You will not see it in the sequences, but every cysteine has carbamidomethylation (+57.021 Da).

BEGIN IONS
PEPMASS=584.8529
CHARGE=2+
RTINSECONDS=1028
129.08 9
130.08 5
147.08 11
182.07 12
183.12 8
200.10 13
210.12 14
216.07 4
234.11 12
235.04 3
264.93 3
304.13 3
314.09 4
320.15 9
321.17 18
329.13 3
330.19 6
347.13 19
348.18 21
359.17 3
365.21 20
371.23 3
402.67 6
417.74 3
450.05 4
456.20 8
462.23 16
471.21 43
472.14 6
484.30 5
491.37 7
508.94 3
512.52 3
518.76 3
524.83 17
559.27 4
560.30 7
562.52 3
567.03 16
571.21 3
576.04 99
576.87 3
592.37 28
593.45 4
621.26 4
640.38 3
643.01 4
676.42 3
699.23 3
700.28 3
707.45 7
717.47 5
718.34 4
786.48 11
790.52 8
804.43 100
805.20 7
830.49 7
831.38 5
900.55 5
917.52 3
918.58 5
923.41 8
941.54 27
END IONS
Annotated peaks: -
Peptide candidates: unassigned
Observed mass: 1167.691 Da

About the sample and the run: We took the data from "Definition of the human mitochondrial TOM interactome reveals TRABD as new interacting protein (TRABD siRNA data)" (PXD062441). The sample was obtained from Homo sapiens. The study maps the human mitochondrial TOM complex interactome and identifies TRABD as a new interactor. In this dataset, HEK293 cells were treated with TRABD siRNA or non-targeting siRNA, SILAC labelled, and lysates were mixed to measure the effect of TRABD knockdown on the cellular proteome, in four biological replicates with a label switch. The sample: strain: HEK293 Flp-In T-REx; material: whole cell lysate; medium: SILAC DMEM high glucose with 10% dialyzed FBS; time: 72 h after siRNA transfection; silac mix: TRABD siRNA versus non-targeting siRNA. Protein cleavage by trypsin. Instrument used: Orbitrap Ascend. Fragmentation used: HCD. MS2 resolution: low (0.5 m/z tolerance).